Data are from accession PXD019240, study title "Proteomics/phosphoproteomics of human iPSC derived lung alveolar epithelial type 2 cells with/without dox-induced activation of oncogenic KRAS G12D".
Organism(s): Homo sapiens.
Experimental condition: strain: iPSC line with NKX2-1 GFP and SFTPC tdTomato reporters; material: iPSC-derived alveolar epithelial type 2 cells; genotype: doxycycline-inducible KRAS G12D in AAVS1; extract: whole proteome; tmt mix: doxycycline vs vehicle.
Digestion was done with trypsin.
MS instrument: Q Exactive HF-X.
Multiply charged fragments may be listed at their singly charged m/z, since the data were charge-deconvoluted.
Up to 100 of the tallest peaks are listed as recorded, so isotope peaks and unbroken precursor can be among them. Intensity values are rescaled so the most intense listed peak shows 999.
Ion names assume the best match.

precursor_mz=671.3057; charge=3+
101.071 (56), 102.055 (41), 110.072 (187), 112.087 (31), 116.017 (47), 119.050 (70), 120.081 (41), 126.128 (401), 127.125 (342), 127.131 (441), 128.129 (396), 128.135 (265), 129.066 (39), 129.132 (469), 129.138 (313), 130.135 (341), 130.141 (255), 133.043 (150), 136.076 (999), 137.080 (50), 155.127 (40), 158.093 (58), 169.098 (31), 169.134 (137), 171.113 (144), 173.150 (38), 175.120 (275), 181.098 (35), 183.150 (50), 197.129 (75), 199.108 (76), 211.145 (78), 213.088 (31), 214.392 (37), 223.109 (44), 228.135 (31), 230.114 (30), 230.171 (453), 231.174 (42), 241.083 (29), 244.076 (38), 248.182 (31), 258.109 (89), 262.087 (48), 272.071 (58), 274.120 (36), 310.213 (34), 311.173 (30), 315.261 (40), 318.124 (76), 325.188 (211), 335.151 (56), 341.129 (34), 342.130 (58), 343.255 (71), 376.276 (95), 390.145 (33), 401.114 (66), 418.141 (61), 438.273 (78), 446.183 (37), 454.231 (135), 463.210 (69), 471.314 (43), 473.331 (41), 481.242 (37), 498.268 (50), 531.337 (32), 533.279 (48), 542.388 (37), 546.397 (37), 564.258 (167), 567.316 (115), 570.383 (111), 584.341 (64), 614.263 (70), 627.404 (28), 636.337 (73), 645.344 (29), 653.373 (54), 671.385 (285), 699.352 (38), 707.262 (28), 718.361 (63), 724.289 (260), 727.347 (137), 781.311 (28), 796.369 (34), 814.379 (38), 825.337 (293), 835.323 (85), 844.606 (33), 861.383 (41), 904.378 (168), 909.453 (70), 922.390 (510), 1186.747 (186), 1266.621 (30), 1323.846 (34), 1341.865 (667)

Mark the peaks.
101.071 imm(Q); 102.055 imm(E); 112.087 imm(R-NH3); 126.128 tag reporter; 127.125 tag reporter; 127.131 tag reporter; 128.129 tag reporter; 128.135 tag reporter; 129.132 tag reporter; 129.138 tag reporter; 130.135 tag reporter; 130.141 tag reporter; 133.043 imm(C(cam)); 136.076 imm(Y); 137.080 imm(Y) isotope; 158.093 y1-NH3; 169.134 internal-PV-CO; 171.113 internal-PT-CO; 175.120 y1; 181.098 internal-PT-H2O; 183.150 a2; 197.129 internal-PV; 199.108 internal-PT; 211.145 b2; 228.135 internal-VQ; 230.114 internal-TQ; 244.076 internal-TC[Carbamidomethyl]-H2O; 258.109 internal-QE; 262.087 internal-TC[Carbamidomethyl]; 274.120 y4-NH3^2+; 310.213 b3; 318.124 y2-NH3; 325.188 internal-PVQ; 335.151 y2; 390.145 internal-C[Carbamidomethyl]TQ; 418.141 internal-QEC[Carbamidomethyl]; 438.273 b4; 446.183 y3-NH3; 454.231 internal-PVQE; 463.210 y3; 564.258 y4; 567.316 b5; 614.263 internal-PVQEC[Carbamidomethyl]; 699.352 a6; 707.262 y5-NH3; 724.289 y5; 727.347 b6; 825.337 y6; 904.378 y7-H2O; 909.453 b8-H2O; 922.390 y7

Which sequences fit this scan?
LPVQEC[Carbamidomethyl]LSYPTC[Carbamidomethyl]TQC[Carbamidomethyl]R, probability 0.98

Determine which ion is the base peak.
m/z 136.076, ion imm(Y), the immonium ion of tyrosine.

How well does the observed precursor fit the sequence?
A theoretical m/z of 671.3060 puts the error at -0.4 ppm.

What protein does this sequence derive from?
Plexin-B2 (PLXNB2, O15031), residues 464 to 479.